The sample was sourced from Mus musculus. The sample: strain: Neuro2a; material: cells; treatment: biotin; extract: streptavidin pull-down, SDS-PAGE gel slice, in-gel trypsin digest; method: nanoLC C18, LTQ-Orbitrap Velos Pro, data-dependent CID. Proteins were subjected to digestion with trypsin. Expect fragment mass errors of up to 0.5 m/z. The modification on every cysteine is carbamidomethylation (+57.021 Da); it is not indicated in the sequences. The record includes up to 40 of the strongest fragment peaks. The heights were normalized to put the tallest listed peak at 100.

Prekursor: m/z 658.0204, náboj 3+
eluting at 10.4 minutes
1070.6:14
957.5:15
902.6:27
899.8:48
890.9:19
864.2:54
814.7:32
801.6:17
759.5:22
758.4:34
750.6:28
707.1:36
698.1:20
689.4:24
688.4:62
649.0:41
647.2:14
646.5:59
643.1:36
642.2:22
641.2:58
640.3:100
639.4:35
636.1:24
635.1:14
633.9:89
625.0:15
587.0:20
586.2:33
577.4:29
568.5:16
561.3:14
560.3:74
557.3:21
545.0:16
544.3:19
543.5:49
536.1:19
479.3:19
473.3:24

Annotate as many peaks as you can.
473.3 y4, 560.3 y5 +S, 688.4 y6 +Q, 801.6 y7 +L, 902.6 y8 +T, 957.5 b9, 479.3 b9^2, 1070.6 b10 +L, 536.1 b10^2, 586.2 b11^2 +T, 643.1 b12^2 +L, 707.1 b13^2 +Q, 750.6 b14^2 +S, 814.7 b15^2 +Q, 864.2 b16^2 +V, 899.8 b17^2 +A, 577.4 b11-H2O^2, 698.1 b13-H2O^2, 561.3 y5 iso1, 689.4 y6 iso1

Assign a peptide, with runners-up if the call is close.
#1 KGDEGTQQLLTLQSQVAR (secure, 99%)

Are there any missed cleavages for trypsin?
No cut occurred after K1, so the count is 1.

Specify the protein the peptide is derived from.
Kinesin-like protein KIF7 (Kif7, B7ZNG0), residues 481 to 498.

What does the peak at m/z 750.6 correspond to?
m/z 750.6 is due to b14^2, that is, the first 14 residues (KGDEGTQQLLTLQS), charge 2+.